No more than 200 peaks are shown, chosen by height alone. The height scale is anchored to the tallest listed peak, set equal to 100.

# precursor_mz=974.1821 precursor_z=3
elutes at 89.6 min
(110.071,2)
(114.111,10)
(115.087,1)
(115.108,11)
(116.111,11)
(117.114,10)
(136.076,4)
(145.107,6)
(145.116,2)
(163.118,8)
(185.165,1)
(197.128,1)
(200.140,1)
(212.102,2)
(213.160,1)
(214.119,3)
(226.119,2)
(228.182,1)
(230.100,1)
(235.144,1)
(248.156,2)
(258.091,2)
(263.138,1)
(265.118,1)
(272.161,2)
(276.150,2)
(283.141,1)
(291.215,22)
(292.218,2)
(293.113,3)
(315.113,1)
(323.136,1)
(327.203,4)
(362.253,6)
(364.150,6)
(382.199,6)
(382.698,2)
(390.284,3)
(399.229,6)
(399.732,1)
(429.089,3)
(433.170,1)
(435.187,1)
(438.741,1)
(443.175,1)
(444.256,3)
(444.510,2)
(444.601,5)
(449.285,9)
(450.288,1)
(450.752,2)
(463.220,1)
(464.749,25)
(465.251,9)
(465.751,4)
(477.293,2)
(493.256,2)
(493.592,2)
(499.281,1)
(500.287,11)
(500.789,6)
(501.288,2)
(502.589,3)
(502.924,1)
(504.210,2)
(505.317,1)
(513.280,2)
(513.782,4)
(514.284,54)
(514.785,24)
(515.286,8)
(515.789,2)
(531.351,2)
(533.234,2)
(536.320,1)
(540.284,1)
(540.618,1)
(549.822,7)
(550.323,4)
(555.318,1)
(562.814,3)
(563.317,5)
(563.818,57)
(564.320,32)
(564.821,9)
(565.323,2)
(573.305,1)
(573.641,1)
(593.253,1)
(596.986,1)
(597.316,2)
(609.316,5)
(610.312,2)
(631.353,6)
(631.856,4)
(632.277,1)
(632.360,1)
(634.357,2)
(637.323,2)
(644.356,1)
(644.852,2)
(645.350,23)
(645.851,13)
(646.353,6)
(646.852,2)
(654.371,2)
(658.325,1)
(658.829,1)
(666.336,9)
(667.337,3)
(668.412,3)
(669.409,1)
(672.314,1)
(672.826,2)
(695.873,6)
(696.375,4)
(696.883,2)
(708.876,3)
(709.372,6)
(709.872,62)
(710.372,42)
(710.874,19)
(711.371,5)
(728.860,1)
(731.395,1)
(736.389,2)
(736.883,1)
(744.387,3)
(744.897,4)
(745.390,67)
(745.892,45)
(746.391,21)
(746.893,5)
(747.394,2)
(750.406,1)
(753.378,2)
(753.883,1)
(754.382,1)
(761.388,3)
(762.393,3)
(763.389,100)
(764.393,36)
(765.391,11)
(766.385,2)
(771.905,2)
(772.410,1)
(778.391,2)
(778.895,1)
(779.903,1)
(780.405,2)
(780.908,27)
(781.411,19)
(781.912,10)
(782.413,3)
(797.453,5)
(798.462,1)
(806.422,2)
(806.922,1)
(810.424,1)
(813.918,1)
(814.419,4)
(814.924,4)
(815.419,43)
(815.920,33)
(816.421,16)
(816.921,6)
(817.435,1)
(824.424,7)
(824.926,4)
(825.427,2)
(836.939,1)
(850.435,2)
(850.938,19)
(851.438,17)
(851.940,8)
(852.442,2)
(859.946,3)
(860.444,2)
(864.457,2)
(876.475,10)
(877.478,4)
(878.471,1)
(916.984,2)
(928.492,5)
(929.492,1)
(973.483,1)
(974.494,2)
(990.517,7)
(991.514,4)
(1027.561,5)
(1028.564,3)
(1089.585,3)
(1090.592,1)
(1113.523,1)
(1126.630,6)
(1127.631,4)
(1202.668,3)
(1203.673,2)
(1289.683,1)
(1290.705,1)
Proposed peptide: (itraq4)-NK(itraq4)HEMVVYEAASAIVNLPGC(cam)SAK(itraq4) (confidence 0.99)
Formula: C119[13C]9H210N33[15N]3O37S2
Mass error: -2.3 ppm
Protein: Coatomer subunit gamma-1 (COPG1, Q9Y678)
Organism: Homo sapiens
Residues whose order the peaks leave open: N1-K2
Peak assignments:
763.389 → y6
745.390 → b10²⁺
709.872 → b9²⁺
563.818 → b7²⁺
514.284 → b6²⁺
745.892 → b10²⁺ isotope
815.419 → b12-H2O²⁺
710.372 → b9²⁺ isotope
764.393 → y6 isotope
815.920 → b12-H2O²⁺ isotope
564.320 → b7²⁺ isotope
780.908 → b11²⁺
464.749 → b5²⁺
514.785 → b6²⁺ isotope
645.350 → b8²⁺
291.215 → y1
746.391 → b10²⁺ 2nd isotope
710.874 → b9²⁺ 2nd isotope
781.411 → b11²⁺ isotope
850.938 → b13-H2O²⁺
851.438 → b13-H2O²⁺ isotope
816.421 → b12-H2O²⁺ 2nd isotope
645.851 → b8²⁺ isotope
116.111 → reporter
115.108 → reporter
765.391 → y6 2nd isotope
781.912 → b11²⁺ 2nd isotope
876.475 → y7
117.114 → reporter
114.111 → reporter
564.821 → b7²⁺ 2nd isotope
465.251 → b5²⁺ isotope
666.336 → y5
449.285 → y3
851.940 → b13-H2O²⁺ 2nd isotope
515.286 → b6²⁺ 2nd isotope
990.517 → y8
824.424 → b12²⁺
646.353 → b8²⁺ 2nd isotope
362.253 → y2
399.229 → b4²⁺
1126.630 → b7
145.107 → whole tag
364.150 → int YEA
382.199 → y6²⁺
816.921 → b12-H2O²⁺ 3rd isotope
609.316 → y4
711.371 → b9²⁺ 3rd isotope
746.893 → b10²⁺ 3rd isotope
797.453 → b4
1027.561 → b6
928.492 → b5
327.203 → int IVN
824.926 → b12²⁺ isotope
877.478 → y7 isotope
136.076 → immonium Y
465.751 → b5²⁺ 2nd isotope
1127.631 → b7 isotope
991.514 → y8 isotope
1089.585 → y9
214.119 → int VN
293.113 → int YE
1202.668 → y10
668.412 → b3
667.337 → y5 isotope
782.413 → b11²⁺ 3rd isotope
859.946 → b13²⁺
1028.564 → b6 isotope
860.444 → b13²⁺ isotope
565.323 → b7²⁺ 3rd isotope
292.218 → y1 isotope
825.427 → b12²⁺ 2nd isotope
646.852 → b8²⁺ 3rd isotope
110.071 → immonium H
610.312 → y4 isotope
852.442 → b13-H2O²⁺ 3rd isotope
382.698 → y6²⁺ isotope
766.385 → y6 3rd isotope
493.256 → int MVVY
771.905 → b11-H2O²⁺
531.351 → b2
1203.673 → y10 isotope
736.389 → b10-H2O²⁺
515.789 → b6²⁺ 3rd isotope
272.161 → int SAI
438.741 → y7²⁺
736.883 → b10-H2O²⁺ isotope
929.492 → b5 isotope
315.113 → int PGC(cam)
463.220 → int VYEA
878.471 → y7 2nd isotope
1289.683 → b8
1090.592 → y9 isotope
399.732 → b4²⁺ isotope
798.462 → b4 isotope
450.288 → y3 isotope
263.138 → int VY
772.410 → b11-H2O²⁺ isotope
1290.705 → b8 isotope
435.187 → int YEAA
669.409 → b3 isotope
213.160 → int IV
265.118 → int YE-CO
185.165 → int IV-CO
235.144 → int VY-CO

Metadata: This one is from Homo sapiens. Sample conditions: strain: HCT116; material: cells; health: colorectal cancer; itraq mix: metastatic clone (116, 117) vs non-metastatic parent clone (114, 115). The sample was digested using trypsin. Which instrument? LTQ Orbitrap Velos.